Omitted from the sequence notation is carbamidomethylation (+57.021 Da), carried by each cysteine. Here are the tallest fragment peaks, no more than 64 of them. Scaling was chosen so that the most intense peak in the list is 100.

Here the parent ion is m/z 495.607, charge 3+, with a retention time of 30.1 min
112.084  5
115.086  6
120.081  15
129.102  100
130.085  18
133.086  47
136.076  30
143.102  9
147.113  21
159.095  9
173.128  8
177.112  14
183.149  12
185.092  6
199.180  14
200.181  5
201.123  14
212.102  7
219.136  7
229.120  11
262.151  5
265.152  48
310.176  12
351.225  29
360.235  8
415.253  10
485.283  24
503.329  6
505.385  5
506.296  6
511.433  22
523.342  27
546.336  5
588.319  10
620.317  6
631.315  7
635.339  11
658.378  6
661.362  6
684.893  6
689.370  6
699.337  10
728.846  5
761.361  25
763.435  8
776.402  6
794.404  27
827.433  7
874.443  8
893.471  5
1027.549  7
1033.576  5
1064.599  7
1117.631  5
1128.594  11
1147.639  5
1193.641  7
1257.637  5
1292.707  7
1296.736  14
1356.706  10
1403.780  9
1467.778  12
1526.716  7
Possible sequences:
  KVETSLKEM[Oxidation]LYK - very high, 99%
Mods: oxidation on M9
Theoretical neutral mass: 1483.7956 Da
Explained intensity: 36%
Order not shown by the fragments: S5-L6, E8-L10
Peak annotations:
129.10 → y1-H2O
130.09 → y1-NH3
136.08 → immonium Y
147.11 → y1
310.18 → y2
506.30 → y4-CH4SO
588.32 → b10++
620.32 → y10-H2O++
635.34 → y5-CH4SO
658.38 → b6
699.34 → y5
763.44 → y6-CH4SO
827.43 → y6
1027.55 → y8
1064.60 → y9-CH4SO
1128.59 → y9
1193.64 → y10-CH4SO
1257.64 → y10
1292.71 → y11-CH4SO
1356.71 → y11

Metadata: Conditions of this sample: organism: Physcomitrella patens. For digestion, trypsin was used. Tandem mass spectra were obtained on Q Exactive.